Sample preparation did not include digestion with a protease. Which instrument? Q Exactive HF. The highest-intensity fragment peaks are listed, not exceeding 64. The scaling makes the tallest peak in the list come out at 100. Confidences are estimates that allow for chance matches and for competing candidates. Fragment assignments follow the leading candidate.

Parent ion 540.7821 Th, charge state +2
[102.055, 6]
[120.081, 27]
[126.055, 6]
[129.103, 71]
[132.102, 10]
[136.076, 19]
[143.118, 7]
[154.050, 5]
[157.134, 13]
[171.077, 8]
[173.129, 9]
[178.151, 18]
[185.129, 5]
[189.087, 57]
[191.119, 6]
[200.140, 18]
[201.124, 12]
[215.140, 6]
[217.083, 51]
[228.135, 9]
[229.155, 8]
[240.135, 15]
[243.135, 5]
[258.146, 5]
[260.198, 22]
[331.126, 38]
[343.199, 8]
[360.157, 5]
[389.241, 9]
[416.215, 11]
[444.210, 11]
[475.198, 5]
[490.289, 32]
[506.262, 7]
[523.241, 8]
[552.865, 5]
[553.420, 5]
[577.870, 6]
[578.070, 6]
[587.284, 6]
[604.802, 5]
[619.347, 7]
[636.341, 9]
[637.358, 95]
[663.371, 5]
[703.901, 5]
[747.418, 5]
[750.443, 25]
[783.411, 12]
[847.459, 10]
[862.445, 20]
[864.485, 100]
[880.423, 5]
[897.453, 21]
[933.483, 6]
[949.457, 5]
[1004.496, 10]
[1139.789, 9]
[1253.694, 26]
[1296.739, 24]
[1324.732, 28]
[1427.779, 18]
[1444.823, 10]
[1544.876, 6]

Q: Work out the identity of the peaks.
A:
132.102: y1 +L
260.198: y2 +K
389.241: y3 +E
490.289: y4 +T
637.358: y5 +F
750.443: y6 +I
864.485: y7 +N
217.083: b2 +SE
331.126: b3 +N
444.210: b4 +I
949.457: b8
619.347: y5-H2O
847.459: y7-NH3
189.087: a2
416.215: a4
200.140: NI-CO internal
228.135: NI internal
240.135: EK-H2O internal
258.146: EK internal
506.262: FTEK internal
102.055: Imm-E
120.081: Imm-F

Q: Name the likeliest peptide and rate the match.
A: {"SENIFTEKL": 0.99}